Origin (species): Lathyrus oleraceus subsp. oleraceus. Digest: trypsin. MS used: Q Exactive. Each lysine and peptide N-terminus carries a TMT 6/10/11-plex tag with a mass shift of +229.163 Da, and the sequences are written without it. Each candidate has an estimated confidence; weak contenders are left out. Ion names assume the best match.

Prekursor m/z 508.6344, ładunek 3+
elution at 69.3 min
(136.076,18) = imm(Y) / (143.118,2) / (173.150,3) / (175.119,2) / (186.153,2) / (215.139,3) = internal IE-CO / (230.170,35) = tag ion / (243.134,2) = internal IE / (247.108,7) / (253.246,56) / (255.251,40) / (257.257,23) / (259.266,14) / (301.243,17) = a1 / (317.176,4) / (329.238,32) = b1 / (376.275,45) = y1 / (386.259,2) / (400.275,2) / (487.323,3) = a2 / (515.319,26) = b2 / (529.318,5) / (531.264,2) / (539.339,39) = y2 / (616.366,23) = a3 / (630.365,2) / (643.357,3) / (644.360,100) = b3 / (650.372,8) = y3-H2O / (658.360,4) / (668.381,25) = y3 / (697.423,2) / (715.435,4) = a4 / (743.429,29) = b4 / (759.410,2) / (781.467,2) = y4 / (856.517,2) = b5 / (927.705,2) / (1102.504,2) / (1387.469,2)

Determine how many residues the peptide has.
8 residues long.

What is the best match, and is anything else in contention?
VWEVIEYK
Certainty: near certain

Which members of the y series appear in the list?
y1, y2, y3 and y4.

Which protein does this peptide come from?
Aldose 1-epimerase (KIW84_010805, A0A9D4YN18, Pisum sativum), residues 107 to 114.

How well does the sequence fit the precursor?
The error is +0.8 ppm, given a calculated m/z of 508.6340.

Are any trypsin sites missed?
None were missed.